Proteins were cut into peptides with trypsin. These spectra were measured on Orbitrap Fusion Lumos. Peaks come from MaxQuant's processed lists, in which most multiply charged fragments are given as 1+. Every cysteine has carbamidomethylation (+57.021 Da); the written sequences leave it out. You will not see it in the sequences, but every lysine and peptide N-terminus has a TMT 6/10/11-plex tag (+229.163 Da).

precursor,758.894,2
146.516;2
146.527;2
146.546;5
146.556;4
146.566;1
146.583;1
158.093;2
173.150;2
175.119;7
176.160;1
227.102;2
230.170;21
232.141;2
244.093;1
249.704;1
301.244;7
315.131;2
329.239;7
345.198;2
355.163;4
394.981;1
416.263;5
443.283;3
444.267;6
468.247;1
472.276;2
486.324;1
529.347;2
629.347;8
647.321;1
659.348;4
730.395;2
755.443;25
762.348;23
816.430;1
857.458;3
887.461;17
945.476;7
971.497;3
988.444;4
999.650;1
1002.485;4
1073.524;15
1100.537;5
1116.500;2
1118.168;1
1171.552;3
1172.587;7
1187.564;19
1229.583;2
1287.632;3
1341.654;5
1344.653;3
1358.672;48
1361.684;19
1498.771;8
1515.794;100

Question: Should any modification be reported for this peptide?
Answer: No, none to report.

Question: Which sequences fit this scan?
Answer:
- DTSNDPEQLLR (99%)

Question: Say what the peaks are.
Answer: 158.09 = y1-NH3+; 175.12 = y1+; 230.17 = intact tag; 345.20 = b1+; 529.35 = y4+; 647.32 = b4+; 755.44 = y6+; 762.35 = b5+; 988.44 = b7+; 1116.50 = b8+; 1172.59 = y10+; 1229.58 = b9+

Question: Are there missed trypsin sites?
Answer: No, none.

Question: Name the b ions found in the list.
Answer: b1, b4, b5, b7, b8 and b9.

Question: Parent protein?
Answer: Ubiquitin thioesterase otulin (Otulin, Q3UCV8), residues 264 to 274.